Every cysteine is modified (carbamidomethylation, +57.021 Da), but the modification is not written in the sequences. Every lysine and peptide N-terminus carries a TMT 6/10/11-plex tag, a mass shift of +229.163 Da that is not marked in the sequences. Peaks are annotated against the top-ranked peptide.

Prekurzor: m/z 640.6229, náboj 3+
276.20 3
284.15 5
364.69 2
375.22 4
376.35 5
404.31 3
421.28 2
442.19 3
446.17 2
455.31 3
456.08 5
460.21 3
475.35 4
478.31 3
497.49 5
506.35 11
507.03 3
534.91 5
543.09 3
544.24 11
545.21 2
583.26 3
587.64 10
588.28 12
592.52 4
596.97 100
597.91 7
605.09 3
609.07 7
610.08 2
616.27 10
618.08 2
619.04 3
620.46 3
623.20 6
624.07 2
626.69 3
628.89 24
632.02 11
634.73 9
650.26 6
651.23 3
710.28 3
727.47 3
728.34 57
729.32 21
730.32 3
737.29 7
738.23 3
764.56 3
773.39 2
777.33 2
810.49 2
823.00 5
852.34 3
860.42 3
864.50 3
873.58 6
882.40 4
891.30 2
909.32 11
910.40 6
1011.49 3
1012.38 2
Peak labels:
y2: 276.20
y3: 375.22
b8 2+: 506.35
b3: 544.24
b3 isotope: 545.21
y11-H2O 2+: 587.64
y11 2+: 596.97
parent-H2O 3+: 634.73
y5: 650.26
y5 isotope: 651.23
b5: 728.34
b5 isotope: 729.32
y6: 737.29
y6 isotope: 738.23
y7: 852.34
b7: 882.40
y8: 909.32
y8 isotope: 910.40
b8: 1011.49
b8 isotope: 1012.38
Best hit: ANEPSPGEGDSN(deam)CVTR
Reliability: confident
Other contenders: none found
PTMs: deamidation on N12; Molecular formula: C73[13C]4H123N22[15N]O32S; Error: -3.2 ppm; Bonds covered: 9 of 15; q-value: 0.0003; Source protein: Ceruloplasmin (Cp, P13635); Protein positions: 161-176

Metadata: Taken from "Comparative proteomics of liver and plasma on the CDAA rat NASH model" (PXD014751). The sample was obtained from Rattus norvegicus. Experimental condition: strain: Han Wistar (RjHan:WI); time: 12 weeks on diet; diet: CDAA and CSAA animals mixed in one TMT plex. Digest: trypsin. The measurements used Orbitrap Fusion Lumos as the mass spectrometer and CID for fragmentation. Fragment m/z values are accurate only to about 0.5.